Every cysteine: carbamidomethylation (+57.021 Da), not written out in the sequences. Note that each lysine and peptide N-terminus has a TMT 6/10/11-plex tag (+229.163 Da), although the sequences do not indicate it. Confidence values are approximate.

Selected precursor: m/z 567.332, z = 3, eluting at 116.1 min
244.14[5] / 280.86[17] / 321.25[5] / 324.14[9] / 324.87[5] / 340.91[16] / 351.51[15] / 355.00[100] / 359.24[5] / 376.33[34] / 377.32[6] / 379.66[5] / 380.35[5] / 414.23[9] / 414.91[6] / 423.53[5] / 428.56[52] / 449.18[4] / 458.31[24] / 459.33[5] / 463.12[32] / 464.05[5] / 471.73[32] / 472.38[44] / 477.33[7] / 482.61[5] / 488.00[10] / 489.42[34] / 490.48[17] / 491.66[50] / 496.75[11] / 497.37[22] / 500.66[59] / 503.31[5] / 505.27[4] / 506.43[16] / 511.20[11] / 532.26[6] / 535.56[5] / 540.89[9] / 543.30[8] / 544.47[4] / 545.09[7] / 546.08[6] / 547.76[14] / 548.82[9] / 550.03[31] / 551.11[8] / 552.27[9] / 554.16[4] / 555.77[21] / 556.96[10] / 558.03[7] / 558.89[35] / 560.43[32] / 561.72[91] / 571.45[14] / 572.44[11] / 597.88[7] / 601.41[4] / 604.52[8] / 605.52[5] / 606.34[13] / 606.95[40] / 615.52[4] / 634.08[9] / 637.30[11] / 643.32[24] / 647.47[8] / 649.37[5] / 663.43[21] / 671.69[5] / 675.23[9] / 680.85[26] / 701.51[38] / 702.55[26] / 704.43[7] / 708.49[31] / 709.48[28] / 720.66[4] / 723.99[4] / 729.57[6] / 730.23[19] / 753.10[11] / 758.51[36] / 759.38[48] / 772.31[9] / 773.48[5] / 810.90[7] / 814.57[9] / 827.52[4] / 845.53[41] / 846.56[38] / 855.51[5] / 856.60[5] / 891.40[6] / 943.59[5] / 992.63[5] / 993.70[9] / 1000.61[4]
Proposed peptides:
- EVLHFSGPDLK	high, 99%
Theoretical neutral mass: 1698.9711 Da
Intensity explained: 41%
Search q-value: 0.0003
Order not shown by the fragments: none
What each peak is: 376.33: y1 +K | 489.42: y2 +L | 604.52: y3 +D | 701.51: y4 +P | 351.51: y4²⁺ | 758.51: y5 +G | 845.53: y6 +S | 992.63: y7 +F | 496.75: y7²⁺ | 359.24: b1 +E | 458.31: b2 +V | 571.45: b3 +L | 708.49: b4 +H | 355.00: b4²⁺ | 855.51: b5 +F | 428.56: b5²⁺ | 471.73: b6²⁺ +S | 500.66: b7²⁺ +G | 606.34: b9²⁺ +PD | 488.00: y7-H2O²⁺ | 561.72: p-H2O³⁺ | 377.32: y1 M+1 | 459.33: b2 M+1

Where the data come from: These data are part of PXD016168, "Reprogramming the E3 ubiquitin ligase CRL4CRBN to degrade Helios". Sample: Homo sapiens. The sample: run type: fraction series; strain: Jurkat; material: cells; health: T-cell acute lymphoblastic leukemia cell line; time: 4 hours; tmt channels: vehicle (DMSO) x3, ALV1 1 µM, ALV2 1 µM; fraction: 13. Proteins were subjected to digestion with trypsin. Spectra were recorded on Orbitrap Fusion Lumos using CID fragmentation. The fragment scans are low resolution (about ±0.5 m/z).